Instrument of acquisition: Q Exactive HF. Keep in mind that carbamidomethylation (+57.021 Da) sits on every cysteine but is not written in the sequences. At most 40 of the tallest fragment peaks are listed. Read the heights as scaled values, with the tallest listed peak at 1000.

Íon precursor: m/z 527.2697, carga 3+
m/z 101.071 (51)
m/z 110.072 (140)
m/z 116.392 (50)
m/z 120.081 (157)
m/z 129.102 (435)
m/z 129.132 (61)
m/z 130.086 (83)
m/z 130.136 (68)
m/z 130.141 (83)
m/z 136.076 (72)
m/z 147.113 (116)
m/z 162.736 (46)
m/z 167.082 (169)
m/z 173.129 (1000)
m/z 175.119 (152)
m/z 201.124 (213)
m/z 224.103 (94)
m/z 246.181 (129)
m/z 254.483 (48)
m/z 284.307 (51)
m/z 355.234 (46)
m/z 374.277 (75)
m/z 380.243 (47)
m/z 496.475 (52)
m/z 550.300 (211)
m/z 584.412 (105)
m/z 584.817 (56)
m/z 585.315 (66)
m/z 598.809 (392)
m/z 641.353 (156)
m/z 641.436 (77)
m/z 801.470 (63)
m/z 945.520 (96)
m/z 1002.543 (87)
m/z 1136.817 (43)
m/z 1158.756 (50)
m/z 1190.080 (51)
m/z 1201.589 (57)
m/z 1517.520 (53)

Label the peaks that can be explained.
147.113 -> y1; 246.181 -> y2; 374.277 -> y3; 584.412 -> y5; 641.436 -> y6; 801.470 -> y7; 945.520 -> y9; 1002.543 -> y10; 550.300 -> y11 2+; 201.124 -> b2; 129.102 -> y1-H2O; 130.086 -> y1-NH3; 584.817 -> y12-H3PO4 2+; 641.353 -> y13-H3PO4 2+; 173.129 -> a2; 585.315 -> y12-H3PO4 2+ iso1

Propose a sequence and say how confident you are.
SILS[Phospho]PGGSCGPIKVK (near certain)

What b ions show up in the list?
b2.